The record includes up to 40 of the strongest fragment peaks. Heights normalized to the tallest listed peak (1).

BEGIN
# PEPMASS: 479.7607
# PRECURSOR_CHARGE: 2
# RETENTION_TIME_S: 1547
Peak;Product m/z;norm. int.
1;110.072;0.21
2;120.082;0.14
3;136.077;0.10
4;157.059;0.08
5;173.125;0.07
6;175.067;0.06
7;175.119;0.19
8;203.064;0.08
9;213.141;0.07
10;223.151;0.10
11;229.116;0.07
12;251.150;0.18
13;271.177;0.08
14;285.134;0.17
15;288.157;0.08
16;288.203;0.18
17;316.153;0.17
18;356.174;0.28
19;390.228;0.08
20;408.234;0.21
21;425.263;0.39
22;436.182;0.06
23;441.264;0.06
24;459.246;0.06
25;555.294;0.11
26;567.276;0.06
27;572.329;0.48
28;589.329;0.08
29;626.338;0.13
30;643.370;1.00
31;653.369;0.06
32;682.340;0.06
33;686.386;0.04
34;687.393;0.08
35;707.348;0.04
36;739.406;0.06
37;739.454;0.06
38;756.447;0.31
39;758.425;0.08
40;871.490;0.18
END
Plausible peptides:
1. SDIAFHLR (confidence 99%)
Mods: none
Elemental formula: C43H67N13O12
Calculated mass: 957.5032 Da
Error: +3.8 ppm
Share of listed intensity explained: 77%
Bonds covered: 7 of 7
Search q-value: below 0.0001
Observed mass: 957.507 Da
Order not shown by the fragments: none
Ion assignments:
ion	m/z
H immonium	110.072
F immonium	120.082
y1	175.119
b2	203.064
int DI	229.116
int HL	251.150
y2-NH3	271.177
int FH	285.134
a3	288.157
y2	288.203
b3	316.153
int AFH	356.174
y3-NH3	408.234
y3	425.263
y4-NH3	555.294
y4	572.329
y5-NH3	626.338
y5	643.370
y6	756.447
y7	871.490

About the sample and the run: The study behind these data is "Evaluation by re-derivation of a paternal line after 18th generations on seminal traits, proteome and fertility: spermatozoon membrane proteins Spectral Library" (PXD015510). The sample under study is from Oryctolagus cuniculus cuniculus. Experimental condition: strain: paternal line R; material: spermatozoa. The proteins underwent trypsin digestion. Instrument = TripleTOF 5600.